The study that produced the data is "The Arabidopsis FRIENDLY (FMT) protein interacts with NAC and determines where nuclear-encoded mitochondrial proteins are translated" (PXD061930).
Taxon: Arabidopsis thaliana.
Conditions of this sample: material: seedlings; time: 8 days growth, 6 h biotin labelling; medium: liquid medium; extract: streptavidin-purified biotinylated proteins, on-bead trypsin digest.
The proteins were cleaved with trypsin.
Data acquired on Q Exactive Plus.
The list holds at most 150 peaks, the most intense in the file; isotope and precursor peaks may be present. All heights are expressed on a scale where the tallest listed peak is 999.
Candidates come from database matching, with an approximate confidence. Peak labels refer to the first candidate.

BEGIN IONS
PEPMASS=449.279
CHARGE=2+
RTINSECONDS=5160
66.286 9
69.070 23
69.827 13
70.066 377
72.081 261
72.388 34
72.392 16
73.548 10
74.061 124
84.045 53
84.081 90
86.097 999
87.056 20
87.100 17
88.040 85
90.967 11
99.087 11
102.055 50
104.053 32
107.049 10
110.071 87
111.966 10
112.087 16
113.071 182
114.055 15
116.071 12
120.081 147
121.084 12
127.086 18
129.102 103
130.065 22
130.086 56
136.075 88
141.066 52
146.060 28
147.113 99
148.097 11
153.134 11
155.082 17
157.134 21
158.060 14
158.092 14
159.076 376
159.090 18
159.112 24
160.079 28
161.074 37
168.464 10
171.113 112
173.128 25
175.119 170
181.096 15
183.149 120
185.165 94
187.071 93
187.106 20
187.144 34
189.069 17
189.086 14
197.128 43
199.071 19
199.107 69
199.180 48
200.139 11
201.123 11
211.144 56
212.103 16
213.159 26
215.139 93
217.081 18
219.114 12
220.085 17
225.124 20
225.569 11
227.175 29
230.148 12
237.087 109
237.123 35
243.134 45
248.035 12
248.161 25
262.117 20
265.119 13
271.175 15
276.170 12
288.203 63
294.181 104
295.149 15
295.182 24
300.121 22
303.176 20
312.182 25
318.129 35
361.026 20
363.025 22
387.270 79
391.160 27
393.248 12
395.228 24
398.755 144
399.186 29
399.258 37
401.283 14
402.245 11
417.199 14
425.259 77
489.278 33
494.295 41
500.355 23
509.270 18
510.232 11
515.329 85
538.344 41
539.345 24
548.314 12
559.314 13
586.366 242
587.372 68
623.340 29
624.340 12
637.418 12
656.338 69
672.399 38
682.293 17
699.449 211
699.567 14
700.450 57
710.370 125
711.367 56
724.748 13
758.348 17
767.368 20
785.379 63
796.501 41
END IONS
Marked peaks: none
What it could be: no reliable match
Observed mass: 896.543 Da